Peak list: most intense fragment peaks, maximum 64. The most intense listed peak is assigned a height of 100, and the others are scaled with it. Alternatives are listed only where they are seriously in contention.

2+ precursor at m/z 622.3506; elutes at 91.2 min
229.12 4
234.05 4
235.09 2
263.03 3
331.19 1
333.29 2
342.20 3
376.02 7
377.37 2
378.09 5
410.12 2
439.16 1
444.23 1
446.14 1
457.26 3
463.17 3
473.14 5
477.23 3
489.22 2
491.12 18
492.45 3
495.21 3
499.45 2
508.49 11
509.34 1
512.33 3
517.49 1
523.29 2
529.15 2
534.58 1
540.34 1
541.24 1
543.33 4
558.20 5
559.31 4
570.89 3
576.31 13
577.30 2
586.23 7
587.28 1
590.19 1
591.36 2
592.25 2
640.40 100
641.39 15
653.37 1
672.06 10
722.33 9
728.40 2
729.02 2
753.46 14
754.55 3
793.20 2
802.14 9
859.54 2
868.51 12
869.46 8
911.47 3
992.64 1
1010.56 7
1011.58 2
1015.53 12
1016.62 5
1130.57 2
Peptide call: LDFDLPPLVSK
Posterior probability: 99%
Error: +0.5 ppm; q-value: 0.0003; Neutral mass: 1242.687 Da
Peak labels:
229.12 4 b2
234.05 4 y2
235.09 2 unassigned
263.03 3 unassigned
331.19 1 unassigned
333.29 2 y3
342.20 3 unassigned
376.02 7 b3
377.37 2 unassigned
378.09 5 unassigned
410.12 2 unassigned
439.16 1 unassigned
444.23 1 unassigned
446.14 1 unassigned
457.26 3 unassigned
463.17 3 a4
473.14 5 b4-H2O
477.23 3 unassigned
489.22 2 unassigned
491.12 18 b4
492.45 3 unassigned
495.21 3 unassigned
499.45 2 unassigned
508.49 11 y9^2
509.34 1 unassigned
512.33 3 unassigned
517.49 1 unassigned
523.29 2 unassigned
529.15 2 unassigned
534.58 1 unassigned
540.34 1 unassigned
541.24 1 unassigned
543.33 4 y5
558.20 5 unassigned
559.31 4 unassigned
570.89 3 unassigned
576.31 13 a5
577.30 2 unassigned
586.23 7 b5-H2O
587.28 1 b5-H2O M+1
590.19 1 unassigned
591.36 2 unassigned
592.25 2 unassigned
640.40 100 y6
641.39 15 y6 M+1
653.37 1 unassigned
672.06 10 unassigned
722.33 9 unassigned
728.40 2 unassigned
729.02 2 unassigned
753.46 14 y7
754.55 3 y7 M+1
793.20 2 unassigned
802.14 9 unassigned
859.54 2 unassigned
868.51 12 y8
869.46 8 y8 M+1
911.47 3 b8
992.64 1 unassigned
1010.56 7 b9
1011.58 2 b9 M+1
1015.53 12 y9
1016.62 5 y9 M+1
1130.57 2 unassigned

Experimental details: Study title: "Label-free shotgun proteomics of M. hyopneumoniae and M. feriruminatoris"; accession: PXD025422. The study covers Mesomycoplasma hyopneumoniae 232 and Mycoplasma feriruminatoris. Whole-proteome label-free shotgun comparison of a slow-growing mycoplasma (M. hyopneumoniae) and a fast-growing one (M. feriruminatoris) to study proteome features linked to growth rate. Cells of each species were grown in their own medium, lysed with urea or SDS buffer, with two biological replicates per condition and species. Sample conditions: strain: 232; material: cells; medium: Hayflick medium without glucose with 0.5% sodium pyruvate; time: 48 h growth. Protein cleavage by trypsin. Run on LTQ Orbitrap Velos, fragmented with CID. Fragment tolerance: 0.5 m/z.